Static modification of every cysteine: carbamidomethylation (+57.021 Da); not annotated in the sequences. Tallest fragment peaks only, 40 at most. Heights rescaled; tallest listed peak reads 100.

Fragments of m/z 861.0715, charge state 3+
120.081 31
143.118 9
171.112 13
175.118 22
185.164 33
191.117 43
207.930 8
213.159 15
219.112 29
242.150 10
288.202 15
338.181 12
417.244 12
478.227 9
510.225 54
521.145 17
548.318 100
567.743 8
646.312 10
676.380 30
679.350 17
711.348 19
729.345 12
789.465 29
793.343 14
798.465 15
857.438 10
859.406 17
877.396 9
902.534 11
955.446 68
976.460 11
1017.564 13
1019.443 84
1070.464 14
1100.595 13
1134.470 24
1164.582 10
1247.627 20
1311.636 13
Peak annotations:
1019.443 → y8
955.446 → y8-CH4SO
510.225 → y8++
191.117 → a2
185.164 → int VI-CO
120.081 → imm(F)
219.112 → b2
1134.470 → y9
175.118 → y1
1247.627 → b13
288.202 → y2
213.159 → int VI
793.343 → y6
171.112 → int IG
417.244 → y3
729.345 → y6-CH4SO
976.460 → b10
646.312 → y5
877.396 → b9
143.118 → int IG-CO
478.227 → y8-CH4SO++
567.743 → y9++
Proposed sequence: AFASDNATVVIGTSLDPEM[Oxidation]NDELR
Reliability: 0.90
Modifications: oxidation on M19 | Precursor mass error: -3.4 ppm | Share of listed intensity explained: 60% | Cleavages seen: 11 of 23 | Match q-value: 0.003 | Observed mass: 2580.193 Da | Residues the ladder does not order: A1-F2, A3-V9, I11-T13, S14-L15, P17-E18, N20-D21

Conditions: Enzyme: trypsin. Fragmentation: HCD; instrument: Q Exactive.